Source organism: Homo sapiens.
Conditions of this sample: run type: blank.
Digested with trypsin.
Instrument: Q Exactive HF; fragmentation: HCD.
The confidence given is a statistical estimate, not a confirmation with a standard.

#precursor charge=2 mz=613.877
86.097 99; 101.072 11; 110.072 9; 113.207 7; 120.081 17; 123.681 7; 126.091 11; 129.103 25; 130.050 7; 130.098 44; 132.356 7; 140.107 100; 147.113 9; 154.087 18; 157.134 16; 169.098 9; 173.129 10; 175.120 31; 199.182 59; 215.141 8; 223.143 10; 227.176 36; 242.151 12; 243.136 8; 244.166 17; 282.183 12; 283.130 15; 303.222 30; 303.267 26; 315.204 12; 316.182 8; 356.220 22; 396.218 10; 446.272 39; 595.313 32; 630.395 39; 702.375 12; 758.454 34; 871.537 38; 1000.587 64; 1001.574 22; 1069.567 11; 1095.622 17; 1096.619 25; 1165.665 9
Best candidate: LLELQK(+56.03)SK(+56.03)R (prob. 90%)
PTMs: propionylation on K6 and propionylation on K8
Share of listed intensity explained: 47%
Cleavages seen: 6 of 8
Taxon: Homo sapiens
Observed mass: 1225.739 Da
Stretches of unproven order: S7-K8
Peak identities: [(175.120, "y1"), (446.272, "y3"), (630.395, "y4"), (758.454, "y5"), (871.537, "y6"), (1000.587, "y7"), (227.176, "b2"), (356.220, "b3"), (199.182, "a2"), (215.141, "int. LE-CO"), (242.151, "int. LQ"), (243.136, "int. LE"), (86.097, "immonium L/I"), (101.072, "immonium Q")]